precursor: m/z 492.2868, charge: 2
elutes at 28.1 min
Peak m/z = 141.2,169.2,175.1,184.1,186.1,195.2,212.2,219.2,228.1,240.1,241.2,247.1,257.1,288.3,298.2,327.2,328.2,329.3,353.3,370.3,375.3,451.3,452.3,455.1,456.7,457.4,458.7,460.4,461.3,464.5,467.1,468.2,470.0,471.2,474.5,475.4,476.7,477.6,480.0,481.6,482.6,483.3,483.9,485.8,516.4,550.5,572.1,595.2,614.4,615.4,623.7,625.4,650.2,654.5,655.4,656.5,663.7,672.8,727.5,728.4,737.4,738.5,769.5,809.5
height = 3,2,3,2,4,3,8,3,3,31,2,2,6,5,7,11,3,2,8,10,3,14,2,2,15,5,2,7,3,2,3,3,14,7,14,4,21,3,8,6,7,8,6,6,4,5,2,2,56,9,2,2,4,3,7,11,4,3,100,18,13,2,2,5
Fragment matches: y1 = 175.1, y2 = 288.3, y3 = 451.3, y4 = 614.4, y5 = 727.5, y6^2+ = 456.7, b2 = 257.1, b3 = 370.3, b6 = 809.5, b2-NH3 = 240.1, b3-NH3 = 353.3, y3 iso1 = 452.3, y4 iso1 = 615.4, y5 iso1 = 728.4
Best hit: AK[Carbamidomethyl]LYYLR (prob. 70%); else [Carbamidomethyl]-AKLYYLR (prob. 15%)
These differ only in where the modification sits.
Protein: Large ribosomal subunit protein bL19 (rplS, A6QGE1)

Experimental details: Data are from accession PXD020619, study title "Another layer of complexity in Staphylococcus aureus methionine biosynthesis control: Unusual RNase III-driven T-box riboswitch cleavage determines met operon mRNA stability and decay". Material from Staphylococcus aureus subsp. aureus str. Newman was analysed. Conditions of this sample: strain: Newman; material: cells; medium: chemically defined medium without methionine; treatment: methionine addition after methionine deprivation; dose: 10 mM methionine; time: 240 min after methionine addition; method: Orbitrap Elite, label-free. Proteolytic enzyme: trypsin. The fragmentation method was CID. Expect fragment mass errors of up to 0.5 m/z.